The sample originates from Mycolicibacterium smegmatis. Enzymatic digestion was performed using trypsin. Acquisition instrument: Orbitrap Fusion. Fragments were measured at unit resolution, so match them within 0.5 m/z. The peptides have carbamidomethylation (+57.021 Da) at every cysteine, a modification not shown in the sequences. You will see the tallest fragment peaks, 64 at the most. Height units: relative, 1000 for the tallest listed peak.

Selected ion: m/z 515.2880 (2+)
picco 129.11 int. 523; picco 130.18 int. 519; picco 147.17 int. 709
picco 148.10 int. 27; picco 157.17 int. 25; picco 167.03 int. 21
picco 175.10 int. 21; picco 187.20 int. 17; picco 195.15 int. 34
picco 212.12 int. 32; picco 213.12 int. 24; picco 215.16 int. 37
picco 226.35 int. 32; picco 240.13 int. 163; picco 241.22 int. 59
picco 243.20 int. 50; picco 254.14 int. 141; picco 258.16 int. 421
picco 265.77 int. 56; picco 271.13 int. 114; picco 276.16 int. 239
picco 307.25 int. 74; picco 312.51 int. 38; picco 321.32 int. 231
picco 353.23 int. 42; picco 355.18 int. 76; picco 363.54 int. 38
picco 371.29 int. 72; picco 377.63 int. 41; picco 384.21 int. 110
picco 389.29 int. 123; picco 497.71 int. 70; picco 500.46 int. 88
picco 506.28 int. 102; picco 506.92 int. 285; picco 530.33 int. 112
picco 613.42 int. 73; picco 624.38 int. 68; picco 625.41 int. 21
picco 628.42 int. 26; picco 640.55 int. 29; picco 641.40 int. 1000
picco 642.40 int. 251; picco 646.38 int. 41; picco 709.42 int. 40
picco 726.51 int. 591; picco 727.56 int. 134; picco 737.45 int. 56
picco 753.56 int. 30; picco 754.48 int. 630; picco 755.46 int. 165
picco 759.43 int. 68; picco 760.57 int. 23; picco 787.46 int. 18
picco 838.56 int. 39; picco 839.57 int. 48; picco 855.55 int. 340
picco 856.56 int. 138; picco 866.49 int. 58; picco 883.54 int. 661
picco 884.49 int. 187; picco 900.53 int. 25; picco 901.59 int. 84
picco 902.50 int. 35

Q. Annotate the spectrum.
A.
y1 +K: 147.17
y2 +E: 276.16
y3 +L: 389.29
y5 +EQ: 646.38
y6 +I: 759.43
b2 +NR: 271.13
b3 +I: 384.21
b5 +EQ: 641.40
b5^2: 321.32
b6 +L: 754.48
b7 +E: 883.54
y1-H2O: 129.11
y2-H2O: 258.16
y5-H2O: 628.42
b2-NH3: 254.14
b5-NH3: 624.38
b6-NH3: 737.45
b7-NH3: 866.49
a2: 243.20
a5: 613.42
precursor-H2O^2: 506.28
b5-NH3 isotope: 625.41
b5 isotope: 642.40
b6 isotope: 755.46
y6 isotope: 760.57
b7 isotope: 884.49

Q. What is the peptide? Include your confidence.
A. NRIEQLEK, 99%